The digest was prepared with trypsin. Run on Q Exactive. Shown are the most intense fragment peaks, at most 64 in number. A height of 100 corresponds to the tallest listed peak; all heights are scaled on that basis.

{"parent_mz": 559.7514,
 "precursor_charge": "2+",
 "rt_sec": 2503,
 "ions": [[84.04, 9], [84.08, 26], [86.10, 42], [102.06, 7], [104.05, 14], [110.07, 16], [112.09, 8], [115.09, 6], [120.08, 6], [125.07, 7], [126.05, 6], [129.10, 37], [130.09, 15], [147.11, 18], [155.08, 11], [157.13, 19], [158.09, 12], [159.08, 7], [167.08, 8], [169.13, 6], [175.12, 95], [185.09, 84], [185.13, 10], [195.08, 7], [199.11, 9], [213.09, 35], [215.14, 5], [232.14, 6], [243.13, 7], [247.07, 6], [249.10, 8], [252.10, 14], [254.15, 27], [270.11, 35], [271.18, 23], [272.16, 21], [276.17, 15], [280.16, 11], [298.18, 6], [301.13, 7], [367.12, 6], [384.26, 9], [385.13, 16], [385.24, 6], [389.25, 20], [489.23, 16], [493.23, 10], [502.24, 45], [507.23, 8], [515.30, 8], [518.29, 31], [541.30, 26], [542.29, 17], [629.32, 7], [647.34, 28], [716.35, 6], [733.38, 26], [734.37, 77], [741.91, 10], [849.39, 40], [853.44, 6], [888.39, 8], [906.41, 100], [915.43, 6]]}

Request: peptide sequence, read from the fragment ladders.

With m/z 559.7514 and charge 2+, the precursor has a neutral mass of 1117.488 Da.

Start at 19.018 (water plus a proton) and follow the y series from the C-terminus:
y1 175.12: +156.10 = R
y2 276.17: +101.05 = T
y3 389.25: +113.08 = L/I
y4 518.29: +129.04 = E
y5 647.34: +129.05 = E
y6 734.37: +87.03 = S
y7 849.39: +115.02 = D
y8 906.41: +57.02 = G
Subtracting the last y ion from MH+: 212.09 = maybe D + P; order not shown

The b series is read from the N-terminus and starts from a proton (1.007):
b2 213.09: +212.08 = maybe D + P; order not shown
b3 270.11: +57.02 = G
b4 385.13: +115.02 = D

Result: {212.08}GDSEELTR, incomplete where a mass is shown. Mass does not tell L from I, so L stands for either.

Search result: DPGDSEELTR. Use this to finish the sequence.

Gap 212.08 -> DP (212.080)
Total: 1117.489 Da calculated, 1117.488 Da from the precursor.

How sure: 99%
Annotated peaks: {"175.12": "y_1", "276.17": "y_2", "389.25": "y_3", "518.29": "y_4", "647.34": "y_5", "734.37": "y_6", "849.39": "y_7", "906.41": "y_8", "502.24": "y_9^2+", "213.09": "b_2", "270.11": "b_3", "385.13": "b_4", "158.09": "y_1-17", "629.32": "y_5-18", "716.35": "y_6-18", "493.23": "y_9-18^2+", "195.08": "b_2-18", "252.10": "b_3-18", "367.12": "b_4-18", "185.09": "a_2", "155.08": "int(PG)", "215.14": "int(LT)", "243.13": "int(EL)", "84.04": "immonium E-18", "86.10": "immonium L/I", "102.06": "immonium E", "112.09": "immonium R-17"}